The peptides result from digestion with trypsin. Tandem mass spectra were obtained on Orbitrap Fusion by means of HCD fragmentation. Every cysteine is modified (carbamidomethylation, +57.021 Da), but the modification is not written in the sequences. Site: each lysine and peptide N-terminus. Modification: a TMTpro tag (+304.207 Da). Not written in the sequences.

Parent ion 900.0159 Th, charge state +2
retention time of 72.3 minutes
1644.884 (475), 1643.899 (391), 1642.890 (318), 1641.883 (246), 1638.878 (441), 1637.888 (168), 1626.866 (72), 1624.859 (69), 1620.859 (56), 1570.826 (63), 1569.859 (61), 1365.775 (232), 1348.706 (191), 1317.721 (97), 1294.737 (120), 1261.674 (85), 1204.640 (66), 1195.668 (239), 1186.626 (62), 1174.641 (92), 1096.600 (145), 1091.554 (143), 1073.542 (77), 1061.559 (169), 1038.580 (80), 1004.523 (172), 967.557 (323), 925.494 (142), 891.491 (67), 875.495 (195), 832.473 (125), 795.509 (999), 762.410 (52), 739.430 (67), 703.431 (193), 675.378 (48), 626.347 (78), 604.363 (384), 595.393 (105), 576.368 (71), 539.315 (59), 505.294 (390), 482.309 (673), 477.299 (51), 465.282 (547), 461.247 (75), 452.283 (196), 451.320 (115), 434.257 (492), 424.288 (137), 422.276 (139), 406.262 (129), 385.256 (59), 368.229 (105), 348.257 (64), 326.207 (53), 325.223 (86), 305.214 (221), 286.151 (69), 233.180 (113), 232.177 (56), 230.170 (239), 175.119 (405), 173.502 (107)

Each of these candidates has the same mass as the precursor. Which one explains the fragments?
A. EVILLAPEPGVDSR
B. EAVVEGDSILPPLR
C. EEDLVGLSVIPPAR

B: EAVVEGDSILPPLR.

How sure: very high, 99%
Annotation:
175.119  y1
305.214  tag ion
368.229  y3-17
385.256  y3
406.262  a1
434.257  b1
465.282  y4-17
477.299  a2
482.309  y4
505.294  b2
576.368  a3
595.393  y5
604.363  b3
703.431  b4
795.509  y7
832.473  b5
967.557  y9
1004.523  b7
1073.542  b8-18
1091.554  b8
1096.600  y10
1186.626  b9-18
1195.668  y11
1204.640  b9
1294.737  y12
1317.721  b10
1365.775  y13